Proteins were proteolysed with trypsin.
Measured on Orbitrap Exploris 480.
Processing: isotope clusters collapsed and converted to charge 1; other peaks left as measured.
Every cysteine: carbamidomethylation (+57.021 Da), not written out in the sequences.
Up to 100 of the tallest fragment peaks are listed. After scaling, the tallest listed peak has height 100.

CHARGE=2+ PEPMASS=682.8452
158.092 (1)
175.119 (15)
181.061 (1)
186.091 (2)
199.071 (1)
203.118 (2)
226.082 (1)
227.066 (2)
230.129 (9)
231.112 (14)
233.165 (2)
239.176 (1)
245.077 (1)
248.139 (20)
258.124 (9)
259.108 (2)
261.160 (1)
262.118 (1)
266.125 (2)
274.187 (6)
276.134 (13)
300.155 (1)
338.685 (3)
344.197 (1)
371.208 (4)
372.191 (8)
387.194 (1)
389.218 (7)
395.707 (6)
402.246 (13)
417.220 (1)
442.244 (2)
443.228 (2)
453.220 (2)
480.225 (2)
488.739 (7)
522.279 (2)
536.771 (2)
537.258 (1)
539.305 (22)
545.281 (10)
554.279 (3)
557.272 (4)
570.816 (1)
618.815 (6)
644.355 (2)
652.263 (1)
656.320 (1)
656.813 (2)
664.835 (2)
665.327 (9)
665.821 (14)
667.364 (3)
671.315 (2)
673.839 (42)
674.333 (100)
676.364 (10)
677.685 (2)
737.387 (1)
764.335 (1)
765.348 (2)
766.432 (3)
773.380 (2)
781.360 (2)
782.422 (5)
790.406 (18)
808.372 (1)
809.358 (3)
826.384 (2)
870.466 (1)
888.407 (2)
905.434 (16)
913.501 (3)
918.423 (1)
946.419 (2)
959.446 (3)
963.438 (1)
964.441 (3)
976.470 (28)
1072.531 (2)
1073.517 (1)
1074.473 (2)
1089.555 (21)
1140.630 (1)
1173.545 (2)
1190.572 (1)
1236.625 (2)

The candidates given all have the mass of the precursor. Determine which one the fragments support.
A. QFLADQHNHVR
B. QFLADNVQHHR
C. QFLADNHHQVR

(C)

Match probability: 0.99
Peak annotations: 158.09 (y1-NH3), 175.12 (y1), 233.17 (int(FL-CO)), 248.14 (a2), 258.12 (b2-H2O), 259.11 (b2-NH3), 261.16 (int(FL)), 266.13 (int(HQ)), 274.19 (y2), 276.13 (b2), 300.16 (int(LAD)), 338.69 (y5^2), 371.21 (b3-H2O), 372.19 (b3-NH3), 387.19 (y6-NH3^2), 389.22 (b3), 395.71 (y6^2), 402.25 (y3), 442.24 (b4-H2O), 443.23 (b4-NH3), 453.22 (y7^2), 480.23 (y8-NH3^2), 488.74 (y8^2), 522.28 (y4-NH3), 536.77 (y9-NH3^2), 539.31 (y4), 545.28 (y9^2), 557.27 (b5-H2O), 618.82 (y10^2), 671.32 (b6-H2O), 673.84 (precursor-H2O^2), 674.33 (precursor-NH3^2), 676.36 (y5), 773.38 (y6-NH3), 790.41 (y6), 808.37 (b7-H2O), 809.36 (b7-NH3), 826.38 (b7), 888.41 (y7-NH3), 905.43 (y7), 946.42 (b8-NH3), 959.45 (y8-NH3), 963.44 (b8), 976.47 (y8), 1072.53 (y9-NH3), 1074.47 (b9-NH3), 1089.56 (y9), 1173.55 (b10-NH3), 1190.57 (b10), 1236.63 (y10)